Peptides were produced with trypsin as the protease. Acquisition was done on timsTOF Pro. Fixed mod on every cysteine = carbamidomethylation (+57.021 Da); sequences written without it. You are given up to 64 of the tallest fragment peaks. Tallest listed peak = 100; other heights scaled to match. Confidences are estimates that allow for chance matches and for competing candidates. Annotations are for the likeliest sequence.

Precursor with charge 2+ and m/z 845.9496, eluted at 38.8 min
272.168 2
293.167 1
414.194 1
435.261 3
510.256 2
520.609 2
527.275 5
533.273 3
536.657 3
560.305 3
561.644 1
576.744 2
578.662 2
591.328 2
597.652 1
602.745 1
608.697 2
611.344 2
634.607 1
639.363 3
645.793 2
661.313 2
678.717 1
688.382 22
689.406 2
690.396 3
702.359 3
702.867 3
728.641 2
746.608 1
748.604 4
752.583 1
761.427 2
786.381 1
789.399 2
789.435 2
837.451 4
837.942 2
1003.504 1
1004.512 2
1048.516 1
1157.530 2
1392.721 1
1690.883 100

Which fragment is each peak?
272.168,y2 +PR
688.382,y5 +YPR
533.273,y8++ +YVD
639.363,y10++ +IV
1392.721,y11 +D
414.194,b4
527.275,b5 +I
789.399,b7 +VY
1003.504,b9 +VD
786.381,y6-NH3
1048.516,y8-NH3
510.256,b5-NH3
1690.883,parent

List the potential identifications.
NALDIVYVDYPRPR
Estimated confidence: secure, 99%